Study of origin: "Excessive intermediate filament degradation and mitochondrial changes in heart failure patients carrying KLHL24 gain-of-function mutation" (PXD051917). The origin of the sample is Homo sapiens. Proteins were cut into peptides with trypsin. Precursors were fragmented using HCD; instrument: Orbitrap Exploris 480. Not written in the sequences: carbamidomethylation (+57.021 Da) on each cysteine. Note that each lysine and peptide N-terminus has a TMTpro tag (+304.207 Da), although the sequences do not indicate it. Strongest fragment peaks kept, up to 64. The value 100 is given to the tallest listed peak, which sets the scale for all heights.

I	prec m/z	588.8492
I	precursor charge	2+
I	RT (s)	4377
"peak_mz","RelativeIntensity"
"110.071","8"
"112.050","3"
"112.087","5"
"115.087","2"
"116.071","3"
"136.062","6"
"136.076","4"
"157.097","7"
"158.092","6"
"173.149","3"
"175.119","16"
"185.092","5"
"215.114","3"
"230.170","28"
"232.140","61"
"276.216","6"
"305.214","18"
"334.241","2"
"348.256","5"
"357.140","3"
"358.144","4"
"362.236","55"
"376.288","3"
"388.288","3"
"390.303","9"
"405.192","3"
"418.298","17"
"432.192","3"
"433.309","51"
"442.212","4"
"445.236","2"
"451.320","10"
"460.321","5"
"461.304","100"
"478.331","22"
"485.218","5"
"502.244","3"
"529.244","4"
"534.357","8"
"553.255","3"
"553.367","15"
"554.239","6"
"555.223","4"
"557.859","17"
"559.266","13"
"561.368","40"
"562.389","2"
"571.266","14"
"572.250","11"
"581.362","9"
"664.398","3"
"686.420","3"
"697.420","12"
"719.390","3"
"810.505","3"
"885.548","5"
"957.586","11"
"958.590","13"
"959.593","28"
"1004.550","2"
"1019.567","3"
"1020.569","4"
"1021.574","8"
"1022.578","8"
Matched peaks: imm. R-NH3 = 112.087, y1-NH3 = 158.092, y1 = 175.119, whole tag = 305.214, a1 = 348.256, y6 = 686.420, b4 = 719.390
Potential peptides:
1. ADEVVLAR (fair)
Observed mass: 1175.684 Da